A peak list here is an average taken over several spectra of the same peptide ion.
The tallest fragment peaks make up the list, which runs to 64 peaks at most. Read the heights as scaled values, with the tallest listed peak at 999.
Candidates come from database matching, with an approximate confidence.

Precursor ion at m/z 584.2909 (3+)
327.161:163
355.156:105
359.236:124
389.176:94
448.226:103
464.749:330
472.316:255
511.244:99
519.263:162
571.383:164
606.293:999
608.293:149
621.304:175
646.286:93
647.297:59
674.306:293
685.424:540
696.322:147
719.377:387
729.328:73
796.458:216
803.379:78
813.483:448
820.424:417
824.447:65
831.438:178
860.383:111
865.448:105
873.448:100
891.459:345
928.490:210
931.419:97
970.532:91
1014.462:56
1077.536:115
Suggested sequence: VADPQYWATISAC[+57.0215]LR [99%]
PTMs: carbamidomethylation on C13; Theoretical neutral mass: 1749.8508 Da; Share of listed intensity explained: 49%; Residues the ladder does not order: V1-Q5, C13-R15
Labelled peaks:
* 389.176 = int(PQY)
* 448.226 = y3
* 511.244 = b5
* 519.263 = y4
* 606.293 = y5
* 646.286 = int(PQYWA)
* 647.297 = int(PQYWA) isotope
* 674.306 = b6
* 719.377 = y6
* 820.424 = y7
* 860.383 = b7
* 873.448 = y8-H2O
* 891.459 = y8
* 931.419 = b8
* 1014.462 = b9-H2O
* 1077.536 = y9

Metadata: This one is from Zea mays. Fragmentation method: CID.